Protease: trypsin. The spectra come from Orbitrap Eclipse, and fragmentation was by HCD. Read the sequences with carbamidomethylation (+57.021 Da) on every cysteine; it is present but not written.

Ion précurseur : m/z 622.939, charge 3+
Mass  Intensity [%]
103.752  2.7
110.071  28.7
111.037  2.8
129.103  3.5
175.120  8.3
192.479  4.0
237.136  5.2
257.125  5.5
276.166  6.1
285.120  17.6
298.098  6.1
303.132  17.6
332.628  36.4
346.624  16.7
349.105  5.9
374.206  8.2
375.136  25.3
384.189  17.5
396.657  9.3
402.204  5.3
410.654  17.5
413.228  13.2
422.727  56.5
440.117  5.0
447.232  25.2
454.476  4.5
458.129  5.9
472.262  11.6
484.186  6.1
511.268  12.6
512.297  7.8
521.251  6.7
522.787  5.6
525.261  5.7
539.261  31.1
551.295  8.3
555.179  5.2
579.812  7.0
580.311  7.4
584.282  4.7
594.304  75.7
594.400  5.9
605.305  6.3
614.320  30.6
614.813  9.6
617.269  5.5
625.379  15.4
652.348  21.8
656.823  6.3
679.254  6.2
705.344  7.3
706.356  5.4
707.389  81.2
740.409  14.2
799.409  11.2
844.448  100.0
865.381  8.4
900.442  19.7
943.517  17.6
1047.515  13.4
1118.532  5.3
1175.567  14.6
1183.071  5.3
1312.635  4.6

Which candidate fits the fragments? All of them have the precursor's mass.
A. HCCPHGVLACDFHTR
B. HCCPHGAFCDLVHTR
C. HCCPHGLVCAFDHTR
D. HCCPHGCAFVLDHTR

Answer: B
b and y ion matches: 14 for A, 21 for B, 14 for C and 15 for D.

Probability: 0.99
Fragment annotation: {"175.120": "y1", "276.166": "y2", "413.228": "y3", "512.297": "y4", "625.379": "y5", "740.409": "y6", "900.442": "y7", "1047.515": "y8", "1118.532": "y9", "1175.567": "y10", "1312.635": "y11", "656.823": "y11 2+", "705.344": "y12 2+", "865.381": "y14 2+", "298.098": "b2", "458.129": "b3", "555.179": "b4", "346.624": "b5 2+", "375.136": "b6 2+", "410.654": "b7 2+", "484.186": "b8 2+", "440.117": "b3-H2O", "617.269": "prec-NH3 3+", "110.071": "imm H"}